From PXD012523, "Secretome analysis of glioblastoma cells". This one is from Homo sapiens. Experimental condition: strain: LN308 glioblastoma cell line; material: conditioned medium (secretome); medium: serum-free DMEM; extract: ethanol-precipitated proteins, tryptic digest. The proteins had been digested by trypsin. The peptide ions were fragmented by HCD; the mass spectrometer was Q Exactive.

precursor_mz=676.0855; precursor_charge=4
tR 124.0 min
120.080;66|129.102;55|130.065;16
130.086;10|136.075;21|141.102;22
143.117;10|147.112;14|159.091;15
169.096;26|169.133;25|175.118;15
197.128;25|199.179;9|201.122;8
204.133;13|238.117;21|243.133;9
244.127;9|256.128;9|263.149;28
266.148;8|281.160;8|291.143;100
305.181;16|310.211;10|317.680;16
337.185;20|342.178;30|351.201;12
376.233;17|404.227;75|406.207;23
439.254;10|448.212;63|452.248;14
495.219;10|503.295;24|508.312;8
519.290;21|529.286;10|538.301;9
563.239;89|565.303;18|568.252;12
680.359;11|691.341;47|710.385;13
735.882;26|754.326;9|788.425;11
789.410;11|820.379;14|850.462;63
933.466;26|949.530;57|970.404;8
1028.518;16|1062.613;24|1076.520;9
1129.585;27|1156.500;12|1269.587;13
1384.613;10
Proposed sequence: RTM[+15.9949]YWTDSVLDKIESALLDGSER
Chance of being right: 99%
Close rivals: -
Mods: oxidation on M3
Molecular formula: C116H185N31O41S
Mass error: +2.4 ppm
Explained intensity: 20%
Cleavages seen: 11 of 22
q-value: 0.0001
Protein match: Nidogen-2 (NID2, Q14112)
Residues: 1198-1220
Organism: Homo sapiens
Neutral mass: 2700.313 Da
Ions assigned: y1 = 175.118, y4 = 448.212, y5 = 563.239, y7 = 789.410, y10 = 1076.520, b4 = 568.252, b5 = 754.326, b7 = 970.404, b9 = 1156.500, b10 = 1269.587, b11 = 1384.613, imm(Y) = 136.075, imm(W) = 159.091